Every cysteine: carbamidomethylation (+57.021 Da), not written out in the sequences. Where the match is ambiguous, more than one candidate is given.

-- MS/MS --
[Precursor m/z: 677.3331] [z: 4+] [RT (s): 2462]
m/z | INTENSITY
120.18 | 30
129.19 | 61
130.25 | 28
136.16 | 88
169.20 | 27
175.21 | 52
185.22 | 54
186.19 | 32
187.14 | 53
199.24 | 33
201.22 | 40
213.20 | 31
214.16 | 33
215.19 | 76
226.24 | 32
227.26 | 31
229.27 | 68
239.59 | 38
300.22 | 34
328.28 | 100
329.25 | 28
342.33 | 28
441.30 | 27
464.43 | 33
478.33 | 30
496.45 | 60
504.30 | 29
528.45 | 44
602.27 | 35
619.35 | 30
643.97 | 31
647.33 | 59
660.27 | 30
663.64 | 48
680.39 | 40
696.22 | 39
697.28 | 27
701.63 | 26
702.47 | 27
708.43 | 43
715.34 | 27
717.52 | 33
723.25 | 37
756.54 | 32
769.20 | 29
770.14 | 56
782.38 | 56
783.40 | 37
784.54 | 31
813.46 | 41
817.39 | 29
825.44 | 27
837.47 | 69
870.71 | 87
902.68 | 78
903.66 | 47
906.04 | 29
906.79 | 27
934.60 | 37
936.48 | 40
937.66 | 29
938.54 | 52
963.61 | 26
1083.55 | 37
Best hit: VDILVNNAGGGGPKPFDM[Oxidation]PM[Oxidation]ADFRR
ID confidence: very likely
Other candidates: none
Theoretical neutral mass: 2705.3054 Da
Mass error: -0.8 ppm
Source protein: 7alpha-hydroxysteroid dehydrogenase (hdhA, P0AET9)
Taxon: Escherichia coli
Neutral mass: 2705.303 Da
Interpreted peaks: 175.21 (y1 +R) | 478.33 (y3 +FR) | 906.04 (y16^2) | 934.60 (y17^2 +G) | 723.25 (y20^3 +NNA) | 215.19 (b2 +VD) | 328.28 (b3 +I) | 441.30 (b4 +L) | 769.20 (b16^2) | 817.39 (b17-H2O^2) | 187.14 (a2) | 300.22 (a3) | 647.33 (y18^3 or b14^2) | 120.18 (Imm-F)

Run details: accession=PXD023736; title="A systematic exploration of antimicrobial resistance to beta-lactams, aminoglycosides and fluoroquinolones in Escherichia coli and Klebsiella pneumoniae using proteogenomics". The specimen is from Escherichia coli. Proteolysis: trypsin. The instrument was Orbitrap Fusion Lumos, and the fragmentation method was HCD. The fragment scans are low resolution (about ±0.5 m/z).